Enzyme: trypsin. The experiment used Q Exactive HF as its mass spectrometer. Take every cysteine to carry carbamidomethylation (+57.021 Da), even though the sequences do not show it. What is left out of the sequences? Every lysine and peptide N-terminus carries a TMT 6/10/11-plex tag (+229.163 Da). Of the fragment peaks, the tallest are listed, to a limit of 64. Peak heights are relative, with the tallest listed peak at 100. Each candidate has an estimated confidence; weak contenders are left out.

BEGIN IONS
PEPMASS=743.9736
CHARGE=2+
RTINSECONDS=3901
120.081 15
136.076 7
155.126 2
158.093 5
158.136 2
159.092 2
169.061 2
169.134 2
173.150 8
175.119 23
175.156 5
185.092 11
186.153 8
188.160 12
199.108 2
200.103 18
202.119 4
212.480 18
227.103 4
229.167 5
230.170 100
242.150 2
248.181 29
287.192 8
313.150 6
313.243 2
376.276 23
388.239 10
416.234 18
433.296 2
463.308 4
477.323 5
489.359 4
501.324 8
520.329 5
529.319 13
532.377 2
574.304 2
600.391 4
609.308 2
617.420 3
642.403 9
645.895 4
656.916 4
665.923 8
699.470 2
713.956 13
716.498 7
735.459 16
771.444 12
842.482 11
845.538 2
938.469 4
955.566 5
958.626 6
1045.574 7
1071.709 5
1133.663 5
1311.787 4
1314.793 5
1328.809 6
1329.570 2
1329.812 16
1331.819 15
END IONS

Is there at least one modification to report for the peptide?
No modifications to list.

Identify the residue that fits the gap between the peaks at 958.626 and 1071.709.
Difference 113.083, in line with leucine or isoleucine (L/I) (residue mass 113.084).

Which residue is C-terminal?
Arginine (R).

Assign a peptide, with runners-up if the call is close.
1. GELLEAIKR (prob. 0.99)

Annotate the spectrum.
| m/z | ion |
|---|---|
| 175.119 | y1+ |
| 532.377 | y2+ |
| 716.498 | y4+ |
| 845.538 | y5+ |
| 958.626 | y6+ |
| 1071.709 | y7+ |
| 287.192 | b1+ |
| 416.234 | b2+ |
| 529.319 | b3+ |
| 642.403 | b4+ |
| 771.444 | b5+ |
| 842.482 | b6+ |
| 955.566 | b7+ |
| 656.916 | b8++ |
| 158.093 | y1-NH3+ |
| 699.470 | y4-NH3+ |
| 388.239 | a2+ |
| 501.324 | a3+ |
| 735.459 | precursor-NH3++ |
| 230.170 | intact tag |